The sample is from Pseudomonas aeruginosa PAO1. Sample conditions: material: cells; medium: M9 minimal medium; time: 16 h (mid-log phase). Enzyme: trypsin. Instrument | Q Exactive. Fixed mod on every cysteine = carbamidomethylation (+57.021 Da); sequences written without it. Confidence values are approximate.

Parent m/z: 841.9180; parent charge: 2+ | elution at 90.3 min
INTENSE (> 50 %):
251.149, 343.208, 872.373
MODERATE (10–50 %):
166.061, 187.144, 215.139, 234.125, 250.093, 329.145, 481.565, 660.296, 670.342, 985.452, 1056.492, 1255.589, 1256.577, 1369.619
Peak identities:
  187.144 a2+
  215.139 b2+
  343.208 y3+
  660.296 y6+
  872.373 y8+
  985.452 y9+
  1056.492 y10+
  1255.589 y12+
  1369.619 y13+
Candidate sequences:
  TLVNAQALPDSDDPAR | high, 99%
Calculated mass: 1681.8271 Da; Precursor error: -3.4 ppm; Backbone bonds with an ion: 8 of 15; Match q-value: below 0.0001; Source protein: Vitamin B12-dependent ribonucleotide reductase (nrdJa, Q9HT76); Neutral mass: 1681.821 Da; Order taken from the database: T1-L2, A5-Q6, P9-D10, S11-D13, P14-R16